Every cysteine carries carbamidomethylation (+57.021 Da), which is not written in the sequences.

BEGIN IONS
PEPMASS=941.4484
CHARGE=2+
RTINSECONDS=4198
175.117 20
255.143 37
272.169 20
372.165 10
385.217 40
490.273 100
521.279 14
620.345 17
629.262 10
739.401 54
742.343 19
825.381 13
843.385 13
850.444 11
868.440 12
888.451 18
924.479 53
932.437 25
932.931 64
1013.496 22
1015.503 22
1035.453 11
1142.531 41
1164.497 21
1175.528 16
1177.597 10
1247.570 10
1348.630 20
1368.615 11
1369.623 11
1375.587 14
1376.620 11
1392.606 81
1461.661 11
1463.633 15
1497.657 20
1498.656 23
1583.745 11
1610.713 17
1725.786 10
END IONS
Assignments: 175.117 = y1, 255.143 = y2-NH3, 272.169 = y2, 385.217 = b3, 490.273 = y4, 932.437 = parent-H2O^2, 932.931 = parent-NH3^2, 1035.453 = b8, 1164.497 = b9, 1368.615 = y11, 1369.623 = y11 M+1, 1375.587 = b11-NH3, 1392.606 = b11, 1463.633 = b12, 1497.657 = y12, 1498.656 = y12 M+1, 1610.713 = b13, 1725.786 = y14
Plausible peptides: {"RLDEYTQEEIDAFPR": 0.90}
Modified residues: none
Elemental formula: C82H124N22O29
Matched intensity: 57%
Bonds covered: 9 of 14
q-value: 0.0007
Taxon: Homo sapiens
Precursor neutral mass: 1880.882 Da

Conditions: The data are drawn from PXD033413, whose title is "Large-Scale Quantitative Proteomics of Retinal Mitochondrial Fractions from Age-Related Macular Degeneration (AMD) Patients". The sample analysed here came from Homo sapiens. The sample: material: retinal pigment epithelium, organelle-enriched fraction; clinical group: no AMD (Minnesota Grading System stage 1). The peptides result from digestion with trypsin. Spectra were acquired on Orbitrap Fusion Lumos.